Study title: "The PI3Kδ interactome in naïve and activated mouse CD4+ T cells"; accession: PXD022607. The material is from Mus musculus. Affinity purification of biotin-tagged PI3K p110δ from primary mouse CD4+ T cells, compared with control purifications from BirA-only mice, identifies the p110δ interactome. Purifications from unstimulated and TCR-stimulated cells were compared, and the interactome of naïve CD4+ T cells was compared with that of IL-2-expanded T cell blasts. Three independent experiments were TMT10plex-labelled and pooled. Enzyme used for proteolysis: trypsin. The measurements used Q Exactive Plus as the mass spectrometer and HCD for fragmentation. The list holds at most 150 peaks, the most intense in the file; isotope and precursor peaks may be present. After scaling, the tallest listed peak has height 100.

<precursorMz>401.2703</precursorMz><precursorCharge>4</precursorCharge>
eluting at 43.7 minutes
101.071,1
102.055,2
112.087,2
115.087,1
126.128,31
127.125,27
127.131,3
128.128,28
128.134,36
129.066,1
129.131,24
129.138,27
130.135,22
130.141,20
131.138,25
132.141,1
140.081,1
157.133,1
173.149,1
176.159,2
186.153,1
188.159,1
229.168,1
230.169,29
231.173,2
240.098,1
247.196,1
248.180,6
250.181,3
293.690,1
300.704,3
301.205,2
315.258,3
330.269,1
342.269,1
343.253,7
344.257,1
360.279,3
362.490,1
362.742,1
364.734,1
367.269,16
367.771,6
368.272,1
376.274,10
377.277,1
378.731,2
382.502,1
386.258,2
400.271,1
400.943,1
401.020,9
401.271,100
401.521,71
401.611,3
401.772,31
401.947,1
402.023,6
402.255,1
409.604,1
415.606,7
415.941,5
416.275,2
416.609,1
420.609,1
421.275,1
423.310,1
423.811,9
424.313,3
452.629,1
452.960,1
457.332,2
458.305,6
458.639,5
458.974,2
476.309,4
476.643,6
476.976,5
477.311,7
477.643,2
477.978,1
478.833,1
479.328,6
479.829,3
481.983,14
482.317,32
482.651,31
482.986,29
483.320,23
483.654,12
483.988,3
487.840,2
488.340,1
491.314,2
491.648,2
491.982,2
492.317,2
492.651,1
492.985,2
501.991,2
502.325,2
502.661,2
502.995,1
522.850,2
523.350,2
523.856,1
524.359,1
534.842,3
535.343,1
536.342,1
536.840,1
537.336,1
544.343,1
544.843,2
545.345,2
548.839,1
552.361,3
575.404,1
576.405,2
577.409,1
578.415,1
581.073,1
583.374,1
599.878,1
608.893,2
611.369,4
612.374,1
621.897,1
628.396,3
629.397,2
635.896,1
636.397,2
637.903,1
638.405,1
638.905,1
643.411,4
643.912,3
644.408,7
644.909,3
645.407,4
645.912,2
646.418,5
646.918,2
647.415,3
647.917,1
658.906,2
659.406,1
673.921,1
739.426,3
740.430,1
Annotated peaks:
376.274  y1 +K[TMT6plex]
367.269  y2^2 +K[TMT6plex]
423.811  y3^2 +I
487.840  y4^2 +Q
552.361  y5^2 +E
420.609  y6^3 +R
343.253  b1 +[TMT6plex]-I
250.181  b2^2 +R
628.396  b3 +E
378.731  b4^2 +Q
409.604  b6^3 +IK[TMT6plex]
479.328  y4-NH3^2
621.897  y6-NH3^2
611.369  b3-NH3
739.426  b4-NH3
315.258  a1
401.271  precursor^4
101.071  imm Q
102.055  imm E
112.087  imm R-NH3
230.169  whole tag
126.128  tag reporter
127.125  tag reporter
127.131  tag reporter
128.128  tag reporter
128.134  tag reporter
129.131  tag reporter
129.138  tag reporter
130.135  tag reporter
130.141  tag reporter
131.138  tag reporter
132.141  tag reporter+i
231.173  whole tag+i
344.257  b1+i
367.771  y2^2+i
368.272  y2^2+2i
377.277  y1+i
401.521  precursor^4+i
401.772  precursor^4+2i
402.023  precursor^4+3i
424.313  y3^2+i
479.829  y4-NH3^2+i
488.340  y4^2+i
612.374  b3-NH3+i
629.397  b3+i
740.430  b4-NH3+i
First choice: [TMT6plex]-IREQIK[TMT6plex]K[TMT6plex]
P(correct): 99%
PTMs: a TMT 6/10/11-plex tag on the N-terminus, a TMT 6/10/11-plex tag on K6 and a TMT 6/10/11-plex tag on K7 | Explained intensity: 63% | Bond coverage: 6 of 6 | Protein match: Eukaryotic translation initiation factor 5 (Eif5, P59325) | Organism: Mus musculus | Neutral mass: 1601.052 Da | Residues the ladder does not order: none